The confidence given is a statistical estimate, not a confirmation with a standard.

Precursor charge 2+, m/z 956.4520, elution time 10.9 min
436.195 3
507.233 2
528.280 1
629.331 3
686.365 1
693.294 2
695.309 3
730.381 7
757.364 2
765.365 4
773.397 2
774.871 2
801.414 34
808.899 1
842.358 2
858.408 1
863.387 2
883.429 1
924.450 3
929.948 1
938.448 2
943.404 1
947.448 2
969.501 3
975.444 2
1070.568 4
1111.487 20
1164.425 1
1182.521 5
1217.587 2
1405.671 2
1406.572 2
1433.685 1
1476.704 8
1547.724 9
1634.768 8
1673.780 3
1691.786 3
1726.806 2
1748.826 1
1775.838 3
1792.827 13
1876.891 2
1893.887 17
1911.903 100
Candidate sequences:
1) SVGRQTTAPATM[Oxidation]STAASGTT, probability 99%
PTMs: oxidation on M12 | Theoretical neutral mass: 1910.9004 Da | Intensity explained: 85% | From protein: Calcium/calmodulin-dependent protein kinase type II subunit beta (Camk2b, P08413) | Organism: Rattus norvegicus | Order not fixed by the main ion series: S1-V2, G3-Q5, P9-A10, S13-T14
Fragment matches:
- 436.195: y5
- 507.233: y6
- 695.309: y8
- 842.358: y9
- 943.404: y10
- 1111.487: y12
- 1182.521: y13
- 863.387: y18++
- 528.280: b5
- 629.331: b6
- 730.381: b7
- 801.414: b8
- 969.501: b10
- 1070.568: b11
- 1217.587: b12
- 1405.671: b14
- 1476.704: b15
- 1547.724: b16
- 1634.768: b17
- 1691.786: b18
- 1792.827: b19
- 765.365: b16-H2O++
- 808.899: b17-H2O++
- 1673.780: b18-H2O
- 1775.838: b19-NH3
- 924.450: precursor-CH4SO++
- 947.448: precursor-H2O++
- 1911.903: precursor

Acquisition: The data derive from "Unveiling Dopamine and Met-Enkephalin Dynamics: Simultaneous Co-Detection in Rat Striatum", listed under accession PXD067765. Organism(s): Rattus norvegicus. Take into account that no protease digestion was applied to these peptides. Acquisition instrument: timsTOF Pro 2.